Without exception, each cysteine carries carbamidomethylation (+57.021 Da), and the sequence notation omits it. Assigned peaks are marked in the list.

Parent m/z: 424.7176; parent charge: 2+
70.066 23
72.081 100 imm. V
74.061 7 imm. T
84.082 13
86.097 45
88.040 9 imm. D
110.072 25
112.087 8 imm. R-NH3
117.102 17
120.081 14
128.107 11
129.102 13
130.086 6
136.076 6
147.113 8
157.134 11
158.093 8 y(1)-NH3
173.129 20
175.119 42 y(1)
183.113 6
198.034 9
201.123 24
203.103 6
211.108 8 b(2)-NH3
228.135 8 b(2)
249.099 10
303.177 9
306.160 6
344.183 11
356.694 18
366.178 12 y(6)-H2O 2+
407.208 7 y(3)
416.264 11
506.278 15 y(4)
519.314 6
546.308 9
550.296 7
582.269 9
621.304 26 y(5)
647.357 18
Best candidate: VQDVMTR, 98%
PTMs: none | Molecular formula: C34H61N11O12S | Matched intensity: 40% | Measured neutral mass: 847.421 Da | Order taken from the database: V1-Q2, M5-T6

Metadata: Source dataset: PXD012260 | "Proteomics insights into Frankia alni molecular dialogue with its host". The sample analysed here came from Frankia alni ACN14a. The sample: strain: ACN14a. For digestion, trypsin was used. Recorded on Q Exactive.